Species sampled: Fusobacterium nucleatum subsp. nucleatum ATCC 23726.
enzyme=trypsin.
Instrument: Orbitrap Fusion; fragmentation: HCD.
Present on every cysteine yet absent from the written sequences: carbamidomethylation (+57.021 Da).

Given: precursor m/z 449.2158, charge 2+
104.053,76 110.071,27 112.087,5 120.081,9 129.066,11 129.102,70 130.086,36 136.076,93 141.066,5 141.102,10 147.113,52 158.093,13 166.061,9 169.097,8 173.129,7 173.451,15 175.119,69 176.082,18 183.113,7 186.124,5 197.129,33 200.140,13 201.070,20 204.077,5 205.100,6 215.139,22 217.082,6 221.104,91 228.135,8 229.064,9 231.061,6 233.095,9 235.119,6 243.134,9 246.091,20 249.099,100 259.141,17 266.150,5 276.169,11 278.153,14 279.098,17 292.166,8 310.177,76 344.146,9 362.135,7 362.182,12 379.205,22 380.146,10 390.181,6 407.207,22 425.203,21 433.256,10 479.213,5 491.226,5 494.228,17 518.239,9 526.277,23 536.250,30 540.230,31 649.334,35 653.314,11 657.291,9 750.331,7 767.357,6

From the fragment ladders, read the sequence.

Precursor record: m/z 449.2158 | charge 2+ | neutral mass 896.417 Da.

y series (read from the C-terminus; start 19.018, water plus a proton):
y1 175.119: +156.101 = R
y2 276.169: +101.050 = T
y3 407.207: +131.038 = M
y4 536.250: +129.043 = E
y5 649.334: +113.084 = L/I
What remains between the final y ion and the whole peptide (MH+)? 248.09 = a gap that may be M(+15.99) + T (this step gives no order)

b series | from N-terminus | start H+ (1.007):
b2 249.099: +248.092 = a gap that may be M(+15.99) + T (this step gives no order)
b3 362.182: +113.083 = L/I
b4 491.226: +129.044 = E
Gap from the last b ion to MH+ - H2O: 388.19 = a gap that this step does not resolve

That gives [gap 248.092]LEMTR; these steps do not settle the rest. L is written for L/I.

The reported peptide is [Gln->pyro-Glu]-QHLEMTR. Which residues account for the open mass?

- [Gln->pyro-Glu]-QH: calculated 248.091, observed 248.092
Total: 896.417 Da calculated, 896.417 Da from the precursor.

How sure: confident
Annotated peaks:
| m/z | ion |
|---|---|
| 104.053 | immonium M |
| 110.071 | immonium H |
| 112.087 | immonium R-NH3 |
| 158.093 | y1-NH3+ |
| 175.119 | y1+ |
| 221.104 | a2+ |
| 249.099 | b2+ |
| 259.141 | y2-NH3+ |
| 276.169 | y2+ |
| 362.135 | EMT internal |
| 362.182 | b3+ |
| 390.181 | y3-NH3+ |
| 407.207 | y3+ |
| 491.226 | b4+ |
| 518.239 | y4-H2O+ |
| 536.250 | y4+ |
| 649.334 | y5+ |